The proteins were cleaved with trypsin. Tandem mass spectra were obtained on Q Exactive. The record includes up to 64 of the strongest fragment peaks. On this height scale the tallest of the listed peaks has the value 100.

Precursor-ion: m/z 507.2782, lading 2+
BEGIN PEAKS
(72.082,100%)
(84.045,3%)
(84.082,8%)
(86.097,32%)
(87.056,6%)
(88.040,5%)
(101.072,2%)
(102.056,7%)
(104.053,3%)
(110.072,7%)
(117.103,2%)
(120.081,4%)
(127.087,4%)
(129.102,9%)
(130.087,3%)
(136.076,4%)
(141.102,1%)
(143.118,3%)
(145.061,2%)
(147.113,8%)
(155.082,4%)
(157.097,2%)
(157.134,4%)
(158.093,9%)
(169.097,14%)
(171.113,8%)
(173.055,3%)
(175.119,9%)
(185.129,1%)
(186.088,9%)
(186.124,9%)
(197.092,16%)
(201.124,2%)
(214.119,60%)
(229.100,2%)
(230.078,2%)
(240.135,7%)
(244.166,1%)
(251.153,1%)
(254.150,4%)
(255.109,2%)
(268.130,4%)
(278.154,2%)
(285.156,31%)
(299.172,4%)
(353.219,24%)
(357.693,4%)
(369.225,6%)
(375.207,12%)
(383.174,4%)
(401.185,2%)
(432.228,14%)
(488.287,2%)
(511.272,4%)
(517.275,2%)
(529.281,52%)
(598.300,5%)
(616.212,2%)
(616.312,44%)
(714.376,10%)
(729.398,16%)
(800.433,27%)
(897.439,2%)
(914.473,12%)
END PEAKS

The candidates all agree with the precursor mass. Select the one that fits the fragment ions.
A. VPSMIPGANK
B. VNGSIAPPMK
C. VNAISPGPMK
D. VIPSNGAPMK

Answer: C (VNAISPGPMK). The b and y ion matches total 2 for A, 6 for B, 11 for C and 4 for D.

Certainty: 0.99
Labelled peaks: 72.082 imm. V, 84.082 imm. K-NH3, 86.097 imm. L/I, 87.056 imm. N, 104.053 imm. M, 127.087 internal-PG-CO, 129.102 y1-H2O, 130.087 y1-NH3, 147.113 y1, 155.082 internal-PG, 157.134 internal-AI-CO, 158.093 internal-NA-CO, 185.129 internal-AI, 186.088 internal-NA, 186.124 a2, 197.092 b2-NH3, 201.124 internal-IS, 214.119 b2, 229.100 internal-PM, 268.130 b3-NH3, 278.154 y2, 285.156 b3, 299.172 internal-NAI, 375.207 y3, 383.174 internal-PGPM, 432.228 y4, 529.281 y5, 598.300 y6-H2O, 616.312 y6, 729.398 y7, 800.433 y8, 914.473 y9